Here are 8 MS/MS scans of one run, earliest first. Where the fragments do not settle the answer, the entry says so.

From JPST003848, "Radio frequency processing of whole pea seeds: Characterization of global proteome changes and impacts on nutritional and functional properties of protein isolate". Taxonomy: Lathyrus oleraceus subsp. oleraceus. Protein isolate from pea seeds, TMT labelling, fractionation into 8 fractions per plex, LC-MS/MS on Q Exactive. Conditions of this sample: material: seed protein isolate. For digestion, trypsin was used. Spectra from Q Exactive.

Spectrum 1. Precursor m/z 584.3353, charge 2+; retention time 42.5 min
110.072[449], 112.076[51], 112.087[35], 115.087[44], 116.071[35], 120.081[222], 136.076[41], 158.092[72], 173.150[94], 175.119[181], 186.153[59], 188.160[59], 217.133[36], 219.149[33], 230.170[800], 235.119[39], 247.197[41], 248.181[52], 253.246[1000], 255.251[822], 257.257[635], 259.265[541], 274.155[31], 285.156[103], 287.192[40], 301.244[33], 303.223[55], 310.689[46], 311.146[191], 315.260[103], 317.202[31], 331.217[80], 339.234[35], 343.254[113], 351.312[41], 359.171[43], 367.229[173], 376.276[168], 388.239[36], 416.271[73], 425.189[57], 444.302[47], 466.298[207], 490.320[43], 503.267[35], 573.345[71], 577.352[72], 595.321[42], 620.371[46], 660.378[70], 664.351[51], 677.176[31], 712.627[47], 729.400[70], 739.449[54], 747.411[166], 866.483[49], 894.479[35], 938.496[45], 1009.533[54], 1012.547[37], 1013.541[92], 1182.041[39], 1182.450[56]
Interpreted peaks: 175.119 -> y1, 595.321 -> y5, 331.217 -> b1, 444.302 -> b2, 573.345 -> b3, 660.378 -> b4, 747.411 -> b5, 894.479 -> b6, 158.092 -> y1-NH3, 729.400 -> b5-H2O, 303.223 -> a1, 866.483 -> a6, 112.087 -> imm R-NH3, 120.081 -> imm F, 230.170 -> whole tag
Candidate sequences: {"[TMT6plex]-TLESSFVR": 0.90}
Modifications: a TMT 6/10/11-plex tag on the N-terminus
Precursor error: +5.3 ppm
Bond coverage: 7 of 7
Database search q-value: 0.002
Protein match: Naringenin,2-oxoglutarate 3-dioxygenase (KIW84_043023, A0A9D4XGB9)

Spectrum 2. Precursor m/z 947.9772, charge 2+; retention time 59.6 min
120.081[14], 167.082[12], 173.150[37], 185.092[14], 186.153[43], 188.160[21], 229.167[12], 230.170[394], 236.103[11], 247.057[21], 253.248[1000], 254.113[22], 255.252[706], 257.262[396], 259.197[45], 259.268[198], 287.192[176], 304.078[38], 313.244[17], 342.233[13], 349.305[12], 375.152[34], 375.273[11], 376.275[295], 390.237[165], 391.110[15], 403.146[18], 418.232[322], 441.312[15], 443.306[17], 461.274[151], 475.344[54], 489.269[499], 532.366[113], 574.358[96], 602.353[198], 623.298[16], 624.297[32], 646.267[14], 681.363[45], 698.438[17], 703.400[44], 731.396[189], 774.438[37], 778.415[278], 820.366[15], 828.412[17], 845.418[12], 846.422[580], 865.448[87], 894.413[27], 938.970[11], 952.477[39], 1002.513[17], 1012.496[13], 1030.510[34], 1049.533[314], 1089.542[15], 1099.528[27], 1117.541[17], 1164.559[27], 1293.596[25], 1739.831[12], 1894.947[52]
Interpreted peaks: 376.275 -> y1, 475.344 -> y2, 532.366 -> y3, 681.363 -> y4, 778.415 -> y5, 865.448 -> y6, 952.477 -> y7, 1049.533 -> y8, 1164.559 -> y9, 1293.596 -> y10, 287.192 -> b1, 418.232 -> b2, 489.269 -> b3, 602.353 -> b4, 731.396 -> b5, 846.422 -> b6, 1030.510 -> b8, 1117.541 -> b9, 828.412 -> b6-H2O, 1012.496 -> b8-H2O, 1099.528 -> b9-H2O, 259.197 -> a1, 390.237 -> a2, 461.274 -> a3, 574.358 -> a4, 703.400 -> a5, 1002.513 -> a8, 1089.542 -> a9, 938.970 -> precursor-H2O^2, 1894.947 -> precursor, 167.082 -> PS-H2O internal, 185.092 -> PS internal, 247.057 -> PC[+45.9877] internal, 304.078 -> PC[+45.9877]G internal, 391.110 -> SPC[+45.9877]G internal, 403.146 -> PC[+45.9877]GV internal, 230.170 -> whole tag
Candidate sequences: {"[+229.1629]-GMAIEDPSSPC[+45.9877]GVK[+229.1629]": 0.90}

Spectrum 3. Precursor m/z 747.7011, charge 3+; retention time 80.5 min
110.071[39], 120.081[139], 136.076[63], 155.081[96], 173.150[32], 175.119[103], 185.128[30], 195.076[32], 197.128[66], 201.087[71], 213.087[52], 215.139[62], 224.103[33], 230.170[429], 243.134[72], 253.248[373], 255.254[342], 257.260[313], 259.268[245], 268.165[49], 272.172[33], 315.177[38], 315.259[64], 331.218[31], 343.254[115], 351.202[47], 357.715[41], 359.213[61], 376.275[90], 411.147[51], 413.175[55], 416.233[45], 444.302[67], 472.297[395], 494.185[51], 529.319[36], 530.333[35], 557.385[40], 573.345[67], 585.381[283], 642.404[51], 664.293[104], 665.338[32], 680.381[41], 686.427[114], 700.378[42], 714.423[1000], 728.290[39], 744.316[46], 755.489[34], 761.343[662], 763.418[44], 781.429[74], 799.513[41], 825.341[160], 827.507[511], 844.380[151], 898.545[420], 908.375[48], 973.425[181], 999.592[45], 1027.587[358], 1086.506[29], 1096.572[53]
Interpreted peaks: 175.119 -> y1, 411.147 -> y3, 728.290 -> y6, 825.341 -> y7, 413.175 -> y7^2, 343.254 -> b1, 472.297 -> b2, 585.381 -> b3, 714.423 -> b4, 827.507 -> b5, 898.545 -> b6, 1027.587 -> b7, 494.185 -> y4-CH4SO, 664.293 -> y6-CH4SO, 761.343 -> y7-CH4SO, 908.375 -> y8-CH4SO, 315.259 -> a1, 444.302 -> a2, 557.385 -> a3, 686.427 -> a4, 799.513 -> a5, 999.592 -> a7, 155.081 -> PG internal, 185.128 -> LA internal, 201.087 -> AE internal, 215.139 -> EI-CO internal, 243.134 -> EI internal, 268.165 -> PGL internal, 230.170 -> whole tag
Candidate sequences: {"[+229.1629]-LEIELAEIEM[+15.9949]PGLM[+15.9949]SC[+45.9877]R": 0.90}
Protein match: Adenosylhomocysteinase (KIW84_071912, A0A9D4VK01)

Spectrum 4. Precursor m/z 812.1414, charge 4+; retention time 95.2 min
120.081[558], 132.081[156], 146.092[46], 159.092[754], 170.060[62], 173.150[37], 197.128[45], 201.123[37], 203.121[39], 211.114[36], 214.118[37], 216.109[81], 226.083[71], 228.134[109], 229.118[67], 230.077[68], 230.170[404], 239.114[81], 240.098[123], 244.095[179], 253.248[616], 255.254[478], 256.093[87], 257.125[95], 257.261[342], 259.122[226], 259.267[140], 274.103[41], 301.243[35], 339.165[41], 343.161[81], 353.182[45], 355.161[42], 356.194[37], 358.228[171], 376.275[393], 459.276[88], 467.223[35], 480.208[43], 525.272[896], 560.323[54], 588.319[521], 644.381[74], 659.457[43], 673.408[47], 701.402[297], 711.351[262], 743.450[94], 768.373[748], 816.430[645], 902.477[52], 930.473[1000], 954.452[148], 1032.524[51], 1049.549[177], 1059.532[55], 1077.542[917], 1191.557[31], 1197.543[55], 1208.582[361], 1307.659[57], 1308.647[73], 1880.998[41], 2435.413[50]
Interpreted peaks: 376.275 -> y1, 525.272 -> y2, 711.351 -> y3, 768.373 -> y4, 954.452 -> y5, 1197.543 -> y7, 358.228 -> b1, 459.276 -> b2, 588.319 -> b3, 701.402 -> b4, 816.430 -> b5, 930.473 -> b6, 1077.542 -> b7, 1208.582 -> b8, 1307.659 -> b9, 1059.532 -> b7-H2O, 1191.557 -> b8-NH3, 560.323 -> a3, 673.408 -> a4, 902.477 -> a6, 1049.549 -> a7, 201.123 -> TV internal, 214.118 -> VN internal, 228.134 -> VQ internal, 229.118 -> ID internal, 230.077 -> DN internal, 256.093 -> DGT-H2O internal, 257.125 -> QQ internal, 274.103 -> DGT internal, 343.161 -> IDN internal, 356.194 -> VQQ internal, 120.081 -> imm F, 159.092 -> imm W, 230.170 -> whole tag
Candidate sequences: {"[+229.1629]-QTEIDNFMVQQLDGTVNEWGWC[+45.9877]K[+229.1629]": 0.90}

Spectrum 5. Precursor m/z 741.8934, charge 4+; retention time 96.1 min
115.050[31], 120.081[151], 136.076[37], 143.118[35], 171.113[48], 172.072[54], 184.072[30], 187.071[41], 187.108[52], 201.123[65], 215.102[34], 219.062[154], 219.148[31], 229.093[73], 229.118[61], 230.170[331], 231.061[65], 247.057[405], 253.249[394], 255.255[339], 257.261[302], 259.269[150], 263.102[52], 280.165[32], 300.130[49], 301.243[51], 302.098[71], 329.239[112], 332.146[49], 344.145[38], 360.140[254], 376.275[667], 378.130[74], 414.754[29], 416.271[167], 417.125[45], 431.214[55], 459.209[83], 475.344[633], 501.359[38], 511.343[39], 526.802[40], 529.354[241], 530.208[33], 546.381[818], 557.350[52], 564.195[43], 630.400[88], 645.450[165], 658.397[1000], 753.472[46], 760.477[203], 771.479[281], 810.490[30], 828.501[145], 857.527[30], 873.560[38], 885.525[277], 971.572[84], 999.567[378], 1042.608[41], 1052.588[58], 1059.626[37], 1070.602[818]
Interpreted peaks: 376.275 -> y1, 475.344 -> y2, 546.381 -> y3, 645.450 -> y4, 760.477 -> y5, 873.560 -> y6, 1059.626 -> y8, 329.239 -> b1, 416.271 -> b2, 529.354 -> b3, 658.397 -> b4, 771.479 -> b5, 828.501 -> b6, 885.525 -> b7, 999.567 -> b8, 1070.602 -> b9, 511.343 -> b3-H2O, 753.472 -> b5-H2O, 810.490 -> b6-H2O, 1052.588 -> b9-H2O, 301.243 -> a1, 501.359 -> a3, 630.400 -> a4, 857.527 -> a7, 971.572 -> a8, 1042.608 -> a9, 115.050 -> GG internal, 143.118 -> LG-CO internal, 171.113 -> LG internal, 172.072 -> GN internal, 187.071 -> DA internal, 187.108 -> DV-CO internal, 201.123 -> SL internal, 215.102 -> DV internal, 219.062 -> PC[+45.9877]-CO internal, 229.093 -> GGN internal, 229.118 -> DL internal, 231.061 -> DD internal, 247.057 -> PC[+45.9877] internal, 263.102 -> FD internal, 300.130 -> GGNA internal, 302.098 -> DDA internal, 344.145 -> DLD internal, 360.140 -> PC[+45.9877]I internal, 378.130 -> FDD internal, 417.125 -> DDAD internal, 459.209 -> PC[+45.9877]IV internal, 120.081 -> imm F, 230.170 -> whole tag
Candidate sequences: {"[+229.1629]-VSLELGGNAPC[+45.9877]IVFDDADLDVAVK[+229.1629]": 0.90}
Protein match: Succinate-semialdehyde dehydrogenase (KIW84_010327, A0A9D4YJN2)

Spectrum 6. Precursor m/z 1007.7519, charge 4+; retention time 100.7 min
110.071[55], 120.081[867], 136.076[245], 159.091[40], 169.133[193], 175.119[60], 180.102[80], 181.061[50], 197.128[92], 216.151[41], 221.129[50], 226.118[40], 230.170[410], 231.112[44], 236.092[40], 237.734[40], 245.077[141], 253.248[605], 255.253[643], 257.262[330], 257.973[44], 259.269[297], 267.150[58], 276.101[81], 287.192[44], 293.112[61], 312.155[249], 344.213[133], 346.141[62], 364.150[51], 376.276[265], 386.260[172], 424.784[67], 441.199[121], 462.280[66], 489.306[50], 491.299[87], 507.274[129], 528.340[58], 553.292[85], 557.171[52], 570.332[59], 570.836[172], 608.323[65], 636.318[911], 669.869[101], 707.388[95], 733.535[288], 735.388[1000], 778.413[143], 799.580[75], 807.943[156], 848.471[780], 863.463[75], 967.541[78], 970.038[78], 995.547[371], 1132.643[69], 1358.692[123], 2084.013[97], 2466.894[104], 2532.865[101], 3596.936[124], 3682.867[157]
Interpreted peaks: 376.276 -> y1, 733.535 -> y2, 424.784 -> y3^2, 489.306 -> y4^2, 570.836 -> y5^2, 344.213 -> b1, 507.274 -> b2, 636.318 -> b3, 735.388 -> b4, 848.471 -> b5, 995.547 -> b6, 1358.692 -> b9, 608.323 -> a3, 707.388 -> a4, 967.541 -> a6, 169.133 -> PV-CO internal, 197.128 -> PV internal, 245.077 -> DE internal, 276.101 -> M[Oxidation]Q internal, 293.112 -> YE internal, 312.155 -> DPV internal, 346.141 -> FTD-H2O internal, 364.150 -> FTD internal, 441.199 -> PVDE internal, 120.081 -> imm F, 136.076 -> imm Y, 230.170 -> whole tag
Candidate sequences: {"[TMT6plex]-NYEVIFFTDPVDEYLM[Oxidation]QYLM[Oxidation]DYEDK[TMT6plex]K[TMT6plex]": 0.90}
Modifications: a TMT 6/10/11-plex tag on the N-terminus, oxidation on M16, oxidation on M20, a TMT 6/10/11-plex tag on K25 and a TMT 6/10/11-plex tag on K26
Precursor error: +0.4 ppm
Bond coverage: 12 of 25
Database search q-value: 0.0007
Protein match: Endoplasmin homolog (KIW84_060072, A0A9D4VYL1)

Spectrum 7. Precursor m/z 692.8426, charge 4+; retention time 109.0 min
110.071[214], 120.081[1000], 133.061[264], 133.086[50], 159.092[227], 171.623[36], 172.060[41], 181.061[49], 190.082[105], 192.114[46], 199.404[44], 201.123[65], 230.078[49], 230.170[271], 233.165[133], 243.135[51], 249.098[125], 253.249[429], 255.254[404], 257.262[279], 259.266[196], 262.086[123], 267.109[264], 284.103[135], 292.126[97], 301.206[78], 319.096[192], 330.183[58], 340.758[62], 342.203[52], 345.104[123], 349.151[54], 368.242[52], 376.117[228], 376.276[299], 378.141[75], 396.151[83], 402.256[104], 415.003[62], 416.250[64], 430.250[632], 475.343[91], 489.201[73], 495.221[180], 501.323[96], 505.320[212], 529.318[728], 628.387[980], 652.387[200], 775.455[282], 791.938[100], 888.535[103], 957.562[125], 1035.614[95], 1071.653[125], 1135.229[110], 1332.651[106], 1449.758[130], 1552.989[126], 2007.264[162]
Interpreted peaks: 133.061 -> y1, 190.082 -> y2, 301.206 -> b1, 430.250 -> b2, 529.318 -> b3, 628.387 -> b4, 775.455 -> b5, 888.535 -> b6, 791.938 -> b12^2, 957.562 -> b7-H2O, 402.256 -> a2, 501.323 -> a3, 201.123 -> LS internal, 249.098 -> EH-H2O internal, 262.086 -> NM[Oxidation] internal, 267.109 -> EH internal, 342.203 -> IVE internal, 378.141 -> EHE-H2O internal, 396.151 -> EHE internal, 495.221 -> VEHE internal, 110.071 -> imm H, 120.081 -> imm F, 159.092 -> imm W, 230.170 -> whole tag
Candidate sequences: {"[TMT6plex]-AEVVFLSIVEHEVEFWNM[Oxidation]SSGN": 0.90}
Modifications: a TMT 6/10/11-plex tag on the N-terminus and oxidation on M18
Precursor error: +1.7 ppm
Bond coverage: 9 of 21
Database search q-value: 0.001
Protein match: aminopyrimidine aminohydrolase (KIW84_040874, A0A9D4X6M2)

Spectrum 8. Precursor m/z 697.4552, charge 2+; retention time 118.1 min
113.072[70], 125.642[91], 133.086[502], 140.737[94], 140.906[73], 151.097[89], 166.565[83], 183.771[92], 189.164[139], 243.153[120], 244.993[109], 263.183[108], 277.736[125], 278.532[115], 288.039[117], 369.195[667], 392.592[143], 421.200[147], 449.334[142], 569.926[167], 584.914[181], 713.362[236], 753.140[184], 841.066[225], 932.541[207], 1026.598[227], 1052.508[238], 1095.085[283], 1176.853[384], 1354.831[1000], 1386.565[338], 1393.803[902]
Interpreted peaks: none
Candidate sequences: unknown